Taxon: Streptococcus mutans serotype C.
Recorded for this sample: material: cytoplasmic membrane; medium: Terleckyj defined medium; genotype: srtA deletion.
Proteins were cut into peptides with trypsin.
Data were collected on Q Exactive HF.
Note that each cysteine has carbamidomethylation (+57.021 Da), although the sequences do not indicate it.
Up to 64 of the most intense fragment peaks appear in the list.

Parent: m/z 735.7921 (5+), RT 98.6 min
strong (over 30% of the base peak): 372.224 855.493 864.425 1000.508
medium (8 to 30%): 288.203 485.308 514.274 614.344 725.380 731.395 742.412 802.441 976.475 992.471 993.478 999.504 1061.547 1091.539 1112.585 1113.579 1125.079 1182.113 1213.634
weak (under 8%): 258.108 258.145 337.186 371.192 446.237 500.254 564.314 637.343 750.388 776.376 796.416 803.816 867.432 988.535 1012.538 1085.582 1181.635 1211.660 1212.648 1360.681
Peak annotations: 372.22 [y3 +PQK], 614.34 [y5 +EI], 742.41 [y6 +Q], 855.49 [y7 +I], 1213.63 [y11], 485.31 [b4], 514.27 [b10++], 637.34 [b12++ +VF], 1125.08 [b21++], 750.39 [b21+++], 1181.64 [b22++ +L], 1360.68 [b26++], 258.15 [y2-NH3], 725.38 [y6-NH3], 258.11 [internal QE], 371.19 [internal IQE]
Top candidate: IKKDPSTAADVFSLPHDQLGQLVDSGVIQEIPQK picked at isotope +1
Match probability: 0.55
Could also be: IKKDPSTAADVFSLPHDQ[Deamidated]LGQLVDSGVIQEIPQK - 0.25; another sequence or form - 0.20
Species: Streptococcus mutans
Neutral mass: 3673.924 Da (M+1 peak)